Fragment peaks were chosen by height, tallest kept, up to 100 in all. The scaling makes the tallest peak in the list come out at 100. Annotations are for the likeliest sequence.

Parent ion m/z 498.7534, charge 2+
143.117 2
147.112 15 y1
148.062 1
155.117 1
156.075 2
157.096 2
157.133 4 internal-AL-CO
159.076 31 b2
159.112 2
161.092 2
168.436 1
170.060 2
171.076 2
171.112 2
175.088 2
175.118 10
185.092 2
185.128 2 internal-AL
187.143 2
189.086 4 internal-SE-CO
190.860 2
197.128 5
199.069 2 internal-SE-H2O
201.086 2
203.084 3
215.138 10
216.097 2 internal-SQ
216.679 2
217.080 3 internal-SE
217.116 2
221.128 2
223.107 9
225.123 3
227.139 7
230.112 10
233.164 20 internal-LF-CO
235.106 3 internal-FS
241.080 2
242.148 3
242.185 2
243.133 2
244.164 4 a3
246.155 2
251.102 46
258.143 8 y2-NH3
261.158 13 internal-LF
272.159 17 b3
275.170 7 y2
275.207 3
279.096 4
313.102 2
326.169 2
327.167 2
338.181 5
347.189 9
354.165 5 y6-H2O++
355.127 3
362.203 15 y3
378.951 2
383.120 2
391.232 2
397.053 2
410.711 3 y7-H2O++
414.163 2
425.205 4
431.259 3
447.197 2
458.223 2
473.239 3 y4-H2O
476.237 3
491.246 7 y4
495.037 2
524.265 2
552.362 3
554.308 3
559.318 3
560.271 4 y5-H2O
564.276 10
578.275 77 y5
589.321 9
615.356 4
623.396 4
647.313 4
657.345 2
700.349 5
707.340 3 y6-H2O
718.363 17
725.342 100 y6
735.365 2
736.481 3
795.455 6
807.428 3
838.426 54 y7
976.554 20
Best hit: SALFSESQK [99%]
PTMs: none; Molecular formula: C43H69N11O16; Precursor error: -0.1 ppm; Protein: Chromosome alignment-maintaining phosphoprotein 1 (CHAMP1, Q96JM3); Location: 566-574; Measured neutral mass: 995.492 Da

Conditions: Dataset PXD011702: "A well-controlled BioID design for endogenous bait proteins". The sample was prepared from Homo sapiens. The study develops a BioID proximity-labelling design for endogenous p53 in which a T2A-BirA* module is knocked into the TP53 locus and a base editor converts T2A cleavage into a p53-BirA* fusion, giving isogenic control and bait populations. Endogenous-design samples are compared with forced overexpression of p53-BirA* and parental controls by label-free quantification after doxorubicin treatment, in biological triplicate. Sample conditions: strain: HCT116; material: cells; treatment: doxorubicin and biotin; dose: doxorubicin 1 µM; biotin 50 µM; time: 24 h; medium: McCoy's 5A with dialyzed FBS; extract: streptavidin enrichment of biotinylated proteins. Enzyme: trypsin. Instrument = Q Exactive. Where isotope peaks gave a fragment's charge, it was converted to its singly charged m/z.